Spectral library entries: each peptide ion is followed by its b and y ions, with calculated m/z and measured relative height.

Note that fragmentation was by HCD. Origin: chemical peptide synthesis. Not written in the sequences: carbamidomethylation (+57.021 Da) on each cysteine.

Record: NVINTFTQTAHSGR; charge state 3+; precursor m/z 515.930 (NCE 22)
```
* mz=175.119; h=4; id=y1
* mz=214.119; h=238; id=b2
* mz=228.619; h=2; id=y4²⁺
* mz=232.140; h=3; id=y2
* mz=319.172; h=9; id=y3
* mz=327.203; h=60; id=b3
* mz=378.691; h=2; id=y7²⁺
* mz=429.215; h=19; id=y8²⁺
* mz=441.246; h=6; id=b4
* mz=456.231; h=13; id=y4
* mz=502.749; h=45; id=y9²⁺
* mz=527.268; h=8; id=y5
* mz=542.293; h=5; id=b5
* mz=553.273; h=83; id=y10²⁺
* mz=610.294; h=333; id=y11²⁺
* mz=628.316; h=16; id=y6
* mz=657.826; h=65; id=b12²⁺
* mz=666.836; h=999; id=y12²⁺
* mz=716.371; h=25; id=y13²⁺
* mz=756.375; h=12; id=y7
* mz=857.422; h=22; id=y8
* mz=1004.491; h=6; id=y9
* mz=1105.538; h=3; id=y10
```

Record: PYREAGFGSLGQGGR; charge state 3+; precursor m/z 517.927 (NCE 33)
```
* mz=175.119; h=63; id=y1
* mz=232.140; h=16; id=y2
* mz=261.123; h=19; id=b2
* mz=273.637; h=12; id=b4²⁺
* mz=289.162; h=160; id=y3
* mz=294.167; h=32; id=y6²⁺
* mz=309.156; h=14; id=b5²⁺
* mz=337.666; h=9; id=b6²⁺
* mz=411.201; h=16; id=b7²⁺
* mz=417.220; h=150; id=y4
* mz=417.224; h=150; id=b3
* mz=439.711; h=41; id=b8²⁺
* mz=474.242; h=999; id=y5
* mz=483.227; h=72; id=b9²⁺
* mz=546.267; h=19; id=b4
* mz=568.278; h=12; id=y12²⁺
* mz=568.280; h=12; id=b11²⁺
* mz=587.326; h=194; id=y6
* mz=617.304; h=30; id=b5
* mz=646.329; h=54; id=y13²⁺
* mz=674.326; h=212; id=b6
* mz=727.860; h=95; id=y14²⁺
* mz=731.379; h=154; id=y8
* mz=821.394; h=72; id=b7
* mz=878.416; h=118; id=b8
* mz=935.469; h=21; id=y10
* mz=965.448; h=128; id=b9
* mz=1078.532; h=14; id=b10
```

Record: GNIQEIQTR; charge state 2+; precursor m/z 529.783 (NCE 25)
```
* mz=172.072; h=521; id=b2
* mz=175.119; h=61; id=y1
* mz=259.158; h=2; id=y4²⁺
* mz=276.167; h=171; id=y2
* mz=285.156; h=370; id=b3
* mz=387.709; h=139; id=y6²⁺
* mz=404.225; h=367; id=y3
* mz=413.214; h=72; id=b4
* mz=444.251; h=487; id=y7²⁺
* mz=501.272; h=26; id=y8²⁺
* mz=517.309; h=487; id=y4
* mz=542.257; h=96; id=b5
* mz=646.352; h=935; id=y5
* mz=655.341; h=54; id=b6
* mz=774.410; h=999; id=y6
* mz=783.400; h=23; id=b7
* mz=884.447; h=11; id=b8
* mz=887.495; h=146; id=y7
```

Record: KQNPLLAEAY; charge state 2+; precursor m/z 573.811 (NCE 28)
```
* mz=182.081; h=999; id=y1
* mz=253.118; h=673; id=y2
* mz=257.161; h=20; id=b2
* mz=291.174; h=55; id=b5²⁺
* mz=347.716; h=124; id=b6²⁺
* mz=371.204; h=128; id=b3
* mz=382.161; h=51; id=y3
* mz=383.235; h=202; id=b7²⁺
* mz=447.756; h=136; id=b8²⁺
* mz=453.198; h=62; id=y4
* mz=468.257; h=18; id=b4
* mz=483.274; h=50; id=b9²⁺
* mz=581.341; h=240; id=b5
* mz=694.425; h=559; id=b6
* mz=765.462; h=457; id=b7
* mz=776.419; h=66; id=y7
* mz=894.504; h=744; id=b8
* mz=965.541; h=451; id=b9
```

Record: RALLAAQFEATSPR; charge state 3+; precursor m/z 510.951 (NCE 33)
```
* mz=175.119; h=51; id=y1
* mz=227.660; h=5; id=b4²⁺
* mz=228.146; h=4; id=b2
* mz=230.629; h=11; id=y4²⁺
* mz=263.179; h=68; id=b5²⁺
* mz=266.148; h=3; id=y5²⁺
* mz=272.172; h=146; id=y2
* mz=298.698; h=171; id=b6²⁺
* mz=341.230; h=52; id=b3
* mz=359.204; h=179; id=y3
* mz=362.727; h=30; id=b7²⁺
* mz=404.203; h=17; id=y7²⁺
* mz=436.261; h=43; id=b8²⁺
* mz=454.314; h=286; id=b4
* mz=460.251; h=426; id=y4
* mz=500.782; h=8; id=b9²⁺
* mz=525.351; h=999; id=b5
* mz=531.289; h=966; id=y5
* mz=596.388; h=612; id=b6
* mz=660.331; h=645; id=y6
* mz=724.446; h=863; id=b7
* mz=807.400; h=566; id=y7
* mz=871.515; h=104; id=b8
* mz=935.458; h=40; id=y8
* mz=1000.557; h=36; id=b9
* mz=1006.495; h=8; id=y9
* mz=1071.595; h=10; id=b10
```

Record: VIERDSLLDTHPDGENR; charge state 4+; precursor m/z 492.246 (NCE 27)
```
* mz=175.119; h=21; id=y1
* mz=213.160; h=78; id=b2
* mz=289.162; h=34; id=y2
* mz=344.156; h=105; id=y6²⁺
* mz=350.685; h=23; id=b6²⁺
* mz=385.179; h=24; id=y10³⁺
* mz=407.227; h=12; id=b7²⁺
* mz=412.686; h=31; id=y7²⁺
* mz=427.226; h=7; id=b11³⁺
* mz=463.210; h=187; id=y8²⁺
* mz=475.226; h=40; id=y4
* mz=520.723; h=142; id=y9²⁺
* mz=542.261; h=49; id=y14³⁺
* mz=577.265; h=255; id=y10²⁺
* mz=585.275; h=999; id=y15³⁺
* mz=590.253; h=17; id=y5
* mz=613.330; h=13; id=b5
* mz=622.970; h=654; id=y16³⁺
* mz=633.807; h=23; id=y11²⁺
* mz=677.323; h=16; id=y12²⁺
* mz=687.306; h=225; id=y6
* mz=700.362; h=84; id=b6
* mz=813.446; h=61; id=b7
```

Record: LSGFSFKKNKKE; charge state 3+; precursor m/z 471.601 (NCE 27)
```
* mz=148.060; h=7; id=y1
* mz=201.123; h=61; id=b2
* mz=258.145; h=2; id=b3
* mz=276.155; h=31; id=y2
* mz=323.698; h=4; id=y5²⁺
* mz=387.745; h=3; id=y6²⁺
* mz=404.250; h=5; id=y3
* mz=461.279; h=8; id=y7²⁺
* mz=504.795; h=48; id=y8²⁺
* mz=518.293; h=9; id=y4
* mz=569.324; h=7; id=b10²⁺
* mz=578.330; h=37; id=y9²⁺
* mz=606.840; h=507; id=y10²⁺
* mz=646.388; h=22; id=y5
* mz=650.356; h=999; id=y11²⁺
* mz=774.483; h=11; id=y6
* mz=921.552; h=6; id=y7
* mz=1008.584; h=9; id=y8
```

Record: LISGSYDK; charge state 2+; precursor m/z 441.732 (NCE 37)
```
* mz=147.113; h=613; id=y1
* mz=227.175; h=125; id=b2
* mz=262.140; h=830; id=y2
* mz=425.203; h=350; id=y3
* mz=512.235; h=198; id=y4
* mz=569.257; h=133; id=y5
* mz=656.289; h=999; id=y6
* mz=769.373; h=218; id=y7
```

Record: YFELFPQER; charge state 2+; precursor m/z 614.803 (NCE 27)
```
* mz=175.119; h=35; id=y1
* mz=265.140; h=40; id=y4²⁺
* mz=304.162; h=19; id=y2
* mz=311.139; h=537; id=b2
* mz=338.674; h=27; id=y5²⁺
* mz=395.216; h=3; id=y6²⁺
* mz=432.220; h=28; id=y3
* mz=440.182; h=452; id=b3
* mz=459.738; h=7; id=y7²⁺
* mz=529.273; h=999; id=y4
* mz=533.272; h=26; id=y8²⁺
* mz=553.266; h=132; id=b4
* mz=676.341; h=710; id=y5
* mz=700.334; h=27; id=b5
* mz=789.425; h=472; id=y6
* mz=797.387; h=2; id=b6
* mz=918.468; h=767; id=y7
* mz=1065.536; h=89; id=y8
```

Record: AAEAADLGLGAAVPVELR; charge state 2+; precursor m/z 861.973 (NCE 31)
```
* mz=143.081; h=118; id=b2
* mz=175.119; h=90; id=y1
* mz=272.124; h=212; id=b3
* mz=288.203; h=198; id=y2
* mz=343.161; h=149; id=b4
* mz=414.198; h=77; id=b5
* mz=417.246; h=41; id=y3
* mz=516.314; h=12; id=y4
* mz=529.225; h=144; id=b6
* mz=613.367; h=848; id=y5
* mz=642.309; h=69; id=b7
* mz=699.331; h=113; id=b8
* mz=712.435; h=189; id=y6
* mz=783.472; h=296; id=y7
* mz=812.415; h=49; id=b9
* mz=854.509; h=228; id=y8
* mz=869.436; h=45; id=b10
* mz=911.531; h=999; id=y9
* mz=940.473; h=40; id=b11
* mz=1011.511; h=28; id=b12
* mz=1024.615; h=252; id=y10
* mz=1081.636; h=824; id=y11
* mz=1194.720; h=205; id=y12
* mz=1309.747; h=247; id=y13
* mz=1380.785; h=112; id=y14
* mz=1451.822; h=28; id=y15
```

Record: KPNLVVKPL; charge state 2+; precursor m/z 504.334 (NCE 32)
```
* mz=132.102; h=4; id=y1
* mz=226.155; h=67; id=b2
* mz=229.155; h=999; id=y2
* mz=340.198; h=16; id=b3
* mz=357.250; h=74; id=y3
* mz=390.261; h=2; id=b7²⁺
* mz=438.787; h=83; id=b8²⁺
* mz=440.287; h=54; id=y8²⁺
* mz=453.282; h=53; id=b4
* mz=456.318; h=27; id=y4
* mz=552.350; h=168; id=b5
* mz=555.386; h=18; id=y5
* mz=651.419; h=259; id=b6
* mz=668.471; h=26; id=y6
* mz=779.514; h=155; id=b7
* mz=782.513; h=19; id=y7
* mz=879.566; h=34; id=y8
```

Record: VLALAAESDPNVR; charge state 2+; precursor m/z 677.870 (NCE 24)
```
* mz=175.119; h=55; id=y1
* mz=213.160; h=482; id=b2
* mz=274.187; h=12; id=y2
* mz=284.197; h=962; id=b3
* mz=388.230; h=11; id=y3
* mz=397.281; h=286; id=b4
* mz=408.696; h=9; id=y7²⁺
* mz=444.215; h=19; id=y8²⁺
* mz=468.318; h=323; id=b5
* mz=479.733; h=57; id=y9²⁺
* mz=485.283; h=662; id=y4
* mz=536.275; h=108; id=y10²⁺
* mz=539.355; h=175; id=b6
* mz=571.794; h=127; id=y11²⁺
* mz=600.310; h=214; id=y5
* mz=628.336; h=37; id=y12²⁺
* mz=668.398; h=112; id=b7
* mz=687.342; h=532; id=y6
* mz=755.430; h=32; id=b8
* mz=816.385; h=582; id=y7
* mz=870.457; h=46; id=b9
* mz=887.422; h=999; id=y8
* mz=958.459; h=866; id=y9
* mz=1071.543; h=203; id=y10
* mz=1081.552; h=3; id=b11
* mz=1142.580; h=237; id=y11
* mz=1180.621; h=11; id=b12
* mz=1255.664; h=7; id=y12
```

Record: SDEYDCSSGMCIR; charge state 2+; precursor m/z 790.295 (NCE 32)
```
* mz=175.119; h=198; id=y1
* mz=203.066; h=608; id=b2
* mz=288.203; h=90; id=y2
* mz=332.109; h=593; id=b3
* mz=448.234; h=207; id=y3
* mz=495.172; h=62; id=b4
* mz=579.274; h=104; id=y4
* mz=636.296; h=441; id=y5
* mz=723.328; h=552; id=y6
* mz=770.230; h=45; id=b6
* mz=810.360; h=830; id=y7
* mz=1085.417; h=999; id=y9
* mz=1248.481; h=349; id=y10
* mz=1377.523; h=42; id=y11
```